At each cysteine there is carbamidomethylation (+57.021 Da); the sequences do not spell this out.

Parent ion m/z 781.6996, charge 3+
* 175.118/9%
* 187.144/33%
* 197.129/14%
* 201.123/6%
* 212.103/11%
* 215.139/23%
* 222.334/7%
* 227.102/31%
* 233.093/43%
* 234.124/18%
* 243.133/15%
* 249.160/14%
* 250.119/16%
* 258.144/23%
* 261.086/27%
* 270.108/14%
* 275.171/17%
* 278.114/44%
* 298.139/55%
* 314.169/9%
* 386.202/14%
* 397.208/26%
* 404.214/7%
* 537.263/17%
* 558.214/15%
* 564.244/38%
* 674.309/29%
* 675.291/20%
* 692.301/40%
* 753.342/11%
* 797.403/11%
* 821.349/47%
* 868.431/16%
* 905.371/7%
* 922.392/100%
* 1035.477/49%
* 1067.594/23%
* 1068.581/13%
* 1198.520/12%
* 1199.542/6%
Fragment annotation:
275.171,y2 +QK
404.214,y3 +E
564.244,y4 +C
692.301,y5 +Q
821.349,y6 +E
922.392,y7 +T
1035.477,y8 +L
278.114,b2 +YN
674.309,b6
258.144,y2-NH3
386.202,y3-H2O
905.371,y7-NH3
261.086,b2-NH3
558.214,b5-NH3
250.119,a2
187.144,internal TL-CO
197.129,internal TL-H2O
212.103,internal NP
215.139,internal TL
227.102,internal PE
243.133,internal LE
298.139,internal PEA
314.169,internal LEA
397.208,internal PEAV
Candidates:
  YNPEAVGTLEAYLTEQCEQK, almost certain, 99%
PTMs: only the fixed ones | Formula: C101H155N25O37S | Calculated monoisotopic mass: 2342.0736 Da | Cleavages seen: 9 of 19 | Protein match: Eukaryotic translation initiation factor 3 subunit K (BJF96_g4982, A0A2J8DLB2) | Residues: 23-42 | Observed mass: 2342.077 Da

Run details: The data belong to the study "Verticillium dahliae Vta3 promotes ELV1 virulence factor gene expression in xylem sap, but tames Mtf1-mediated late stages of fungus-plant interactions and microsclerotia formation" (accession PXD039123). Sample species: Verticillium dahliae JR2. Cleavage enzyme: trypsin. For these measurements the instrument was Q Exactive HF. Note that fragments of known charge are reported as if singly charged.